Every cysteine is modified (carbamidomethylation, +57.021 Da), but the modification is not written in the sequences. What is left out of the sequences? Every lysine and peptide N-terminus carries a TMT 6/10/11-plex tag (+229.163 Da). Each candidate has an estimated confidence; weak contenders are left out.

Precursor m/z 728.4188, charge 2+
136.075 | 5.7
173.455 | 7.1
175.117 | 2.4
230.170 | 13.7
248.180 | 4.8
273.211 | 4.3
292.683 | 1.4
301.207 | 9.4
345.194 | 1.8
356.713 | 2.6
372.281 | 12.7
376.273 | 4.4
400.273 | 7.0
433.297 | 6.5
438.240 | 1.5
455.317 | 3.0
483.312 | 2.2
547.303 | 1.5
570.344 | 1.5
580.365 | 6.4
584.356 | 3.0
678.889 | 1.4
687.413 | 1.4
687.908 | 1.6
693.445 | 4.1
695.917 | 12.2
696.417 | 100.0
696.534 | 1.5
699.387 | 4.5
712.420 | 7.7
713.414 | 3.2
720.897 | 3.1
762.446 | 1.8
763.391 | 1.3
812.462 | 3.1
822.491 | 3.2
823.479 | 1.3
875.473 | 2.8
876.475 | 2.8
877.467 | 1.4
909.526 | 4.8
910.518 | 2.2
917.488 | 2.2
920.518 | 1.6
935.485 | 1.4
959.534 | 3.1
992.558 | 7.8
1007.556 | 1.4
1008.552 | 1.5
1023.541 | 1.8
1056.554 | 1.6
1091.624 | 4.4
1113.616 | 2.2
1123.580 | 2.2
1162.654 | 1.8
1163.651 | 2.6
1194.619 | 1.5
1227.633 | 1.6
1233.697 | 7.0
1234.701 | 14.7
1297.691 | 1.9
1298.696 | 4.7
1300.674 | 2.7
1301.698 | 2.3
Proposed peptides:
#1 AVM(+15.99)SELFGK [firm, 99%]
Modifications: oxidation on M3
Theoretical neutral mass: 1454.8209 Da
Share of listed intensity explained: 61%
Bond coverage: 8 of 8
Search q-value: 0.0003
Order not fixed by the main ion series: none
Identified fragments:
230.170	tag ion
273.211	a1
301.207	b1
372.281	a2
376.273	y1
400.273	b2
433.297	y2
483.312	b3-CH4SO
547.303	b3
570.344	b4-CH4SO
580.365	y3
693.445	y4
696.417	p-CH4SO^2+
699.387	b5-CH4SO
763.391	b5
822.491	y5
876.475	b6
909.526	y6
959.534	b7-CH4SO
992.558	y7-CH4SO
1023.541	b7
1056.554	y7
1091.624	y8-CH4SO

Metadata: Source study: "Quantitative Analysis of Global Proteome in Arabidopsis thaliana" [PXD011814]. Organism(s): Arabidopsis thaliana. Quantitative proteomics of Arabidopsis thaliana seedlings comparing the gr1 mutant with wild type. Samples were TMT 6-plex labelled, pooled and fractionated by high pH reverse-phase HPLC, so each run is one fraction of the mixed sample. Sample details: material: seedling. Proteins were subjected to digestion with trypsin. Instrument and fragmentation method: Q Exactive, HCD.